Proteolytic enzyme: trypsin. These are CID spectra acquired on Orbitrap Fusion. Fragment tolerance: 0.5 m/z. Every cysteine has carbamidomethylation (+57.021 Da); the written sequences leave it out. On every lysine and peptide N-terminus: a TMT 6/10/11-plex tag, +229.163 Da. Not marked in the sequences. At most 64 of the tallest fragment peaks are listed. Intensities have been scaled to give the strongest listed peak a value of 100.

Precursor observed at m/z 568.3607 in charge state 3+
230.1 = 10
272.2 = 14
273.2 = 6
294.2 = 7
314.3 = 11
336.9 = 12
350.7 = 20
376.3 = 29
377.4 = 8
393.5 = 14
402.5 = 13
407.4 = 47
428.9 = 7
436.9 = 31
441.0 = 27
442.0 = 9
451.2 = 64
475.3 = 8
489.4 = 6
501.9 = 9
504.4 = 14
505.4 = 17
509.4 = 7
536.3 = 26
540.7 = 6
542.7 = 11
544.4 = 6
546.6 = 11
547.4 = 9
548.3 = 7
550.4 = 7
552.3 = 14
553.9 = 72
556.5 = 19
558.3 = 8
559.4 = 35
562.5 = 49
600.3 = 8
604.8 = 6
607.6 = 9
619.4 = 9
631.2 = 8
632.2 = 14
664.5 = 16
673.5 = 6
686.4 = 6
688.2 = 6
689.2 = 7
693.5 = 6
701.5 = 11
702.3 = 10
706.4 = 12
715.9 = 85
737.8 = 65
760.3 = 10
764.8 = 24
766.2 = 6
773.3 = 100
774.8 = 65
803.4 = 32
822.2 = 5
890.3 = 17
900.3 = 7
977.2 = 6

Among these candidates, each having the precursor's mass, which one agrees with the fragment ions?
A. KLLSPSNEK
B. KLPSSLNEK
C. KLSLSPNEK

A. b and y ions that find a matching peak: 16 for A, 9 for B and 13 for C.

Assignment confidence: 99%
Peak identities: b1++ (294.2), y1 (376.3), y1 M+1 (377.4), y5++ (402.5), b3++ (407.4), b4++ (451.2), y2 (505.4), prec-H2O+++ (562.5), b7++ (600.3), y3 (619.4), b8++ (664.5), y4 (706.4), y5 (803.4), y6 (890.3)